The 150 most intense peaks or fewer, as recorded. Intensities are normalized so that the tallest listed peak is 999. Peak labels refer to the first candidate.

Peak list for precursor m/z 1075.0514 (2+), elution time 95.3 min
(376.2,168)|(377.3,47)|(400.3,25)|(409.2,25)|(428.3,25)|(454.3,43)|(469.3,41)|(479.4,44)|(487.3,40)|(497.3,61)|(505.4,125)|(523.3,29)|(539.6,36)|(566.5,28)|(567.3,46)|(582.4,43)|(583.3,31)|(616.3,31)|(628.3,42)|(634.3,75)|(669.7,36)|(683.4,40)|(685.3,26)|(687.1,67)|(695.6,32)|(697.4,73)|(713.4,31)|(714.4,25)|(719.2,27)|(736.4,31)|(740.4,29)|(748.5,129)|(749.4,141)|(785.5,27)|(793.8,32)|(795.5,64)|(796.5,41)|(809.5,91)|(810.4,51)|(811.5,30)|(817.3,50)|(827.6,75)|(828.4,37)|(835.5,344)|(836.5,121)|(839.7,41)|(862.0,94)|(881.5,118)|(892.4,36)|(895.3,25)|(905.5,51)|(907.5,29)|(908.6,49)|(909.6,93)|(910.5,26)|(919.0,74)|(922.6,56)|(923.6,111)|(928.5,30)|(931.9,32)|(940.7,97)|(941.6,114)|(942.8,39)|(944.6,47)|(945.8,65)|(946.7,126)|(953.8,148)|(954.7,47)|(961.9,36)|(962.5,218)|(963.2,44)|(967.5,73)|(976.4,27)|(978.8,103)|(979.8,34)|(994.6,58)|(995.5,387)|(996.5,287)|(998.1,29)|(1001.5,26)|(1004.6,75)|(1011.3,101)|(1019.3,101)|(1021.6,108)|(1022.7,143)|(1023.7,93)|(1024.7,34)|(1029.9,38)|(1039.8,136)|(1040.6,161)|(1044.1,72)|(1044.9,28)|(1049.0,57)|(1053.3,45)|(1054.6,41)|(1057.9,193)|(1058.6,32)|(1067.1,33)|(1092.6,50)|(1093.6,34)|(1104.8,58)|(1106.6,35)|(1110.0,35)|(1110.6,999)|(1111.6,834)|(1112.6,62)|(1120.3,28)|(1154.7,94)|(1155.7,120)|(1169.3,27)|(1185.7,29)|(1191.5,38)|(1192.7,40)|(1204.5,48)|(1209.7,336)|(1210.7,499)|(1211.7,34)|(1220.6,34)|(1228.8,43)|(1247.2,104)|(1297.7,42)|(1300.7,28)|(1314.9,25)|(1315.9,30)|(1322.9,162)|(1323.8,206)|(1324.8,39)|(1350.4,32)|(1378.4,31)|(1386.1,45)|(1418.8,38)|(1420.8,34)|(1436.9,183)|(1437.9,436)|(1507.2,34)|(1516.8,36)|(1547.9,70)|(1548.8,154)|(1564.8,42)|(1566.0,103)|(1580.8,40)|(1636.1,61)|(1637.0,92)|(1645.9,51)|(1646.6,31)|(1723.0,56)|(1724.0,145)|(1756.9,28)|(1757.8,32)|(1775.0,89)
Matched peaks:
505.4,y2
695.6,b7-H2O
713.4,b7
748.5,y4
809.5,b8-H2O or y12-H2O(2+)
827.6,b8
828.4,b8 13C
835.5,y5
836.5,y5 13C
862.0,y13(2+)
909.6,y14-H2O(2+)
922.6,b9-H2O
923.6,b9-NH3
940.7,b9
995.5,y6
996.5,y6 13C
1022.7,b10-NH3
1023.7,b10-NH3 13C
1039.8,b10
1092.6,y7-H2O
1110.6,y7
1111.6,y7 13C
1154.7,b11
1192.7,y8-NH3
1209.7,y8
1297.7,b12-NH3
1314.9,b12
1322.9,y9
1418.8,y10-H2O
1436.9,y10
1564.8,y11
1723.0,y13
1756.9,b16-NH3
1757.8,b16-NH3 13C
Rank 1: LISLSAQNLVDC(cam)SNEEK(tmt)
ID confidence: confident, 99%
Modified residues: carbamidomethylation on C12 and a TMT 6/10/11-plex tag on K17; Calculated mass: 2148.0935 Da; Mass error: -2.5 ppm; Cleavages seen: 10 of 16; Source protein: Cathepsin S (Ctss, O70370); Species: Mus musculus; Stretches of unproven order: L1-L4, S5-A6, N14-E15, E16-K17

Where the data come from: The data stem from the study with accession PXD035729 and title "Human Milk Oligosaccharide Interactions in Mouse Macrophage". Sampled organism(s): Mus musculus. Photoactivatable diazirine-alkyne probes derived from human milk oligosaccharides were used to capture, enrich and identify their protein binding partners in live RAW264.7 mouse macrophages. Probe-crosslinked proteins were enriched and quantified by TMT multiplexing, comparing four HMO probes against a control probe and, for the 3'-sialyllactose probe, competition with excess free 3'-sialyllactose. Sample details: strain: RAW 264.7; material: macrophage cells; extract: streptavidin enrichment of probe-crosslinked proteins. Proteolysis was carried out with trypsin. The data were collected using CID fragmentation. The fragment scans are low resolution (about ±0.5 m/z).